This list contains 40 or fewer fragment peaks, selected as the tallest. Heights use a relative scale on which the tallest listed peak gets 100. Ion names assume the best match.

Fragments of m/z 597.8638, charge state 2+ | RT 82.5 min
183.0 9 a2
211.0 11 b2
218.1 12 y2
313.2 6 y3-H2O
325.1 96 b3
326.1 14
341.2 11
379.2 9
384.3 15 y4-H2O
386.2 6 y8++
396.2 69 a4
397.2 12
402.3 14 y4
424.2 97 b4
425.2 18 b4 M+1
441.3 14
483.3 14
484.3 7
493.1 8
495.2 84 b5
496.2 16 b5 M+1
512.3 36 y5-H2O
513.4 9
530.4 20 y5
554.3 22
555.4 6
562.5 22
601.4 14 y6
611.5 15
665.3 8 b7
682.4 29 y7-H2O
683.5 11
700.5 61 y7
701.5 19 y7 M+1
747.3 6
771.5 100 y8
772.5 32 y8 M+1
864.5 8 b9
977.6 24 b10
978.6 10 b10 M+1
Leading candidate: (-17.03)-QVNVAVAKALKA
Confidence: almost certain
Explained intensity: 82%; Bond coverage: 9 of 11; Protein's organism: Schizosaccharomyces pombe; Precursor neutral mass: 1193.713 Da; Order taken from the database: Q1-V2, K11-A12

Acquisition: Material from Schizosaccharomyces pombe OY26 was analysed. Recorded for this sample: strain: oy26; material: whole cell lysate; extract: in-gel digest with GluC. Protease for the digest: Glu-C. Peptides were fragmented with CID and the spectra were recorded on LTQ Orbitrap Elite. Fragment m/z values are accurate only to about 0.5.